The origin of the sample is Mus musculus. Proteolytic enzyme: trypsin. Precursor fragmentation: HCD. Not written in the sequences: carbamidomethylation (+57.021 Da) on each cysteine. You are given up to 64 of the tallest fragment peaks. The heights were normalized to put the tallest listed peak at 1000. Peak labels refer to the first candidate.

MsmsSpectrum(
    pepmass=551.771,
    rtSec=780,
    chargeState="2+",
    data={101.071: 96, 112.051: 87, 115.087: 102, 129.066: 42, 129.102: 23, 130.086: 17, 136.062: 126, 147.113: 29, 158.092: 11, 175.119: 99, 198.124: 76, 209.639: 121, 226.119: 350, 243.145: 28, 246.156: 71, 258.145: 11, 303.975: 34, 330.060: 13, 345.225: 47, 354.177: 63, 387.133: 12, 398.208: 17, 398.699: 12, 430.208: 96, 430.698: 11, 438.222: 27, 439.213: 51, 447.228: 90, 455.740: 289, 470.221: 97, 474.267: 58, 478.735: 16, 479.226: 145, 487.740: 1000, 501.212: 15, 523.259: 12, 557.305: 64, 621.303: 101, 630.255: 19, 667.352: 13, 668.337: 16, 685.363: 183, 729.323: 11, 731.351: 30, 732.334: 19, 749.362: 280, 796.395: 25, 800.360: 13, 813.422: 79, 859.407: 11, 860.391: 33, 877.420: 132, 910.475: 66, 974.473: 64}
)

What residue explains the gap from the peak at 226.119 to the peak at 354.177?
The residue matching the gap of 128.058 is glutamine (Q), residue mass 128.059.

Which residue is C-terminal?
Arginine (R)

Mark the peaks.
175.119 [y1+ +R], 246.156 [y2+ +A], 345.225 [y3+ +V], 474.267 [y4+ +E], 621.303 [y5+ +M[+15.9949]], 749.362 [y6+ +Q], 877.420 [y7+ +Q], 439.213 [y7++], 974.473 [y8+ +P], 487.740 [y8++], 523.259 [y9++ +A], 129.066 [b2+ +GA], 226.119 [b3+ +P], 354.177 [b4+ +Q], 158.092 [y1-NH3+], 557.305 [y5-CH4SO+], 685.363 [y6-CH4SO+], 731.351 [y6-H2O+], 732.334 [y6-NH3+], 813.422 [y7-CH4SO+], 859.407 [y7-H2O+], 860.391 [y7-NH3+], 430.208 [y7-H2O++], 430.698 [y7-NH3++], 910.475 [y8-CH4SO+], 455.740 [y8-CH4SO++], 478.735 [y8-H2O++], 479.226 [y8-NH3++], 101.071 [a2+], 198.124 [a3+], 501.212 [PQQM[+15.9949] internal], 630.255 [PQQM[+15.9949]E internal], 729.323 [PQQM[+15.9949]EV internal]

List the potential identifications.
{"GAPQQM[+15.9949]EVAR": "99%"}

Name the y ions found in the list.
y1, y2, y3, y4, y5, y6, y7, y8 and y9.